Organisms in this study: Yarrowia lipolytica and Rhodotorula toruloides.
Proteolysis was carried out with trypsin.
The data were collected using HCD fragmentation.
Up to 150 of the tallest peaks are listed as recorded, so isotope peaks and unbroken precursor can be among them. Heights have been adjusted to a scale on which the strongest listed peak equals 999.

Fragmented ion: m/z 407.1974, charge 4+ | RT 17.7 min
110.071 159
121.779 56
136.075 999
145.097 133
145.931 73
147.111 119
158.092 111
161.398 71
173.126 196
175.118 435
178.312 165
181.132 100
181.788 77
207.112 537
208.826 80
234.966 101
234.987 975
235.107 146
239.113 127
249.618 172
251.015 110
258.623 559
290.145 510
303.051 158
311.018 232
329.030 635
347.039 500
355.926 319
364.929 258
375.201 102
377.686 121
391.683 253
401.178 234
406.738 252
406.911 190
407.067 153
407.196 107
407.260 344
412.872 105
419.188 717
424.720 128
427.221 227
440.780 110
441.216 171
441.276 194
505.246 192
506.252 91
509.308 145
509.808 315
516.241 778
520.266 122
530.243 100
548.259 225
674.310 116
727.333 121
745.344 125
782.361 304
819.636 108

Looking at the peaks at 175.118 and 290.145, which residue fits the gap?
For a gap of 115.027, the match is aspartate (D), with residue mass 115.027.

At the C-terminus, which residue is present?
Arginine [R].

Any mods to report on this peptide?
None to report.

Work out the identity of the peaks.
| m/z | ion |
|---|---|
| 136.075 | immonium Y |
| 516.241 | y4 |
| 419.188 | y3 |
| 258.623 | y4++ |
| 207.112 | a2 |
| 290.145 | y2 |
| 175.118 | y1 |
| 782.361 | b7 |
| 391.683 | b7++ |
| 401.178 | y3-H2O |
| 505.246 | b10++ |
| 249.618 | y4-H2O++ |
| 441.216 | b8++ |
| 110.071 | immonium H |
| 235.107 | b2 |
| 239.113 | int HT |
| 745.344 | y7 |
| 727.333 | y7-H2O |
| 674.310 | y6 |
| 158.092 | y1-NH3 |
| 407.196 | p++++ |

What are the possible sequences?
AYTAHTHVAGTPEDR, secure

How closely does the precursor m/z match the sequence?
The deviation from the calculated m/z of 407.1971 is +0.7 ppm.

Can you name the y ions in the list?
y1, y2, y3, y4, y6 and y7.